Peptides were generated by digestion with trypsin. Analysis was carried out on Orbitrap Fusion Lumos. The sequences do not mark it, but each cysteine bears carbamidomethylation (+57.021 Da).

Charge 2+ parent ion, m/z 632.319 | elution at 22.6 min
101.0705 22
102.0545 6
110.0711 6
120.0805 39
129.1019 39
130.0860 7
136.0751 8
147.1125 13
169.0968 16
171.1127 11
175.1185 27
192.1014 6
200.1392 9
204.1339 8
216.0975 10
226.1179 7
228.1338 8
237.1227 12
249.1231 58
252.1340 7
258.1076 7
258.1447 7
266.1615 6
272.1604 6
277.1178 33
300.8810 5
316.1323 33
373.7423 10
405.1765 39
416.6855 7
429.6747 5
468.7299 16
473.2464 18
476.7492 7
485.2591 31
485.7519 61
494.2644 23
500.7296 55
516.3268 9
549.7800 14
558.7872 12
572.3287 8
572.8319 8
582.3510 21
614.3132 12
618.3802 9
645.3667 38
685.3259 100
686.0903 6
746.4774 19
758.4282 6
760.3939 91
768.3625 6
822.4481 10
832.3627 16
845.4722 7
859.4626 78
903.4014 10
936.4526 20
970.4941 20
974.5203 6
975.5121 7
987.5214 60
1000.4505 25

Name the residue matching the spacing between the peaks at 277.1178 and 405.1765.
It works out to 128.0587, which fits glutamine (Q) (residue mass 128.0586).

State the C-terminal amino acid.
Arginine, R.

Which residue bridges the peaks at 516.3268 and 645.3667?
A residue mass of 129.0426, that of glutamate (E), matches the observed gap of 129.0399.

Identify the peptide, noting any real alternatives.
  FEQVDENKVR: 99%

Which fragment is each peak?
101.0705 (Q immonium), 102.0545 (E immonium), 120.0805 (F immonium), 175.1185 (y1), 200.1392 (int QV-CO), 228.1338 (int QV), 249.1231 (a2), 258.1076 (int EQ), 277.1178 (b2), 405.1765 (b3), 485.2591 (y8-H2O^2), 485.7519 (y8-NH3^2), 494.2644 (y8^2), 516.3268 (y4), 549.7800 (y9-H2O^2), 558.7872 (y9^2), 645.3667 (y5), 760.3939 (y6), 859.4626 (y7), 970.4941 (y8-NH3), 987.5214 (y8)

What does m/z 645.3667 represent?
That's y5 at m/z 645.3667, in other words the last 5 residues (ENKVR), charge 1+.

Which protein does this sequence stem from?
Acyclic terpene utilization AtuA family protein (CTM53_11660, A0A0H5B911), residues 273 to 282; the same sequence is also encoded elsewhere (other genes: 9).